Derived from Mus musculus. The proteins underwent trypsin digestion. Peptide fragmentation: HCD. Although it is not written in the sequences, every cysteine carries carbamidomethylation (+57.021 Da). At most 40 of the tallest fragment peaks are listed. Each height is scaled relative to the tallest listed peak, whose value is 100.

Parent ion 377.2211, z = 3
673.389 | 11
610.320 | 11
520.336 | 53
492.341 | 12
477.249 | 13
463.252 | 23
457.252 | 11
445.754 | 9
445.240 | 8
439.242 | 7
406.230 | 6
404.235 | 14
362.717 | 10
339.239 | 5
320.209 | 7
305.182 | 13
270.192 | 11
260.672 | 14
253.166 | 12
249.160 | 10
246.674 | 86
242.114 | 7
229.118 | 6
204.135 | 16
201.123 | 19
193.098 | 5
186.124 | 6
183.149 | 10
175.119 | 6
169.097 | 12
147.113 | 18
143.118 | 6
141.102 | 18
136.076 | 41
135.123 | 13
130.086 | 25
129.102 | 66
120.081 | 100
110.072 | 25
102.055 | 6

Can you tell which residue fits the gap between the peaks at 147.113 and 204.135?
The residue matching the gap of 57.022 is glycine (G), residue mass 57.021.

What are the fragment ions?
147.113 -> y1 +K, 204.135 -> y2 +G, 305.182 -> y3 +T, 406.230 -> y4 +T, 463.252 -> y5 +G, 610.320 -> y6 +F, 270.192 -> b2 +IR, 520.336 -> b4 +IH, 260.672 -> b4²⁺, 362.717 -> b6²⁺ +FG, 129.102 -> y1-H2O, 130.086 -> y1-NH3, 186.124 -> y2-H2O, 445.240 -> y5-H2O, 253.166 -> b2-NH3, 404.235 -> b7-H2O²⁺, 492.341 -> a4, 110.072 -> imm(H), 120.081 -> imm(F)

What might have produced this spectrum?
IRIHFGTTGK (0.99)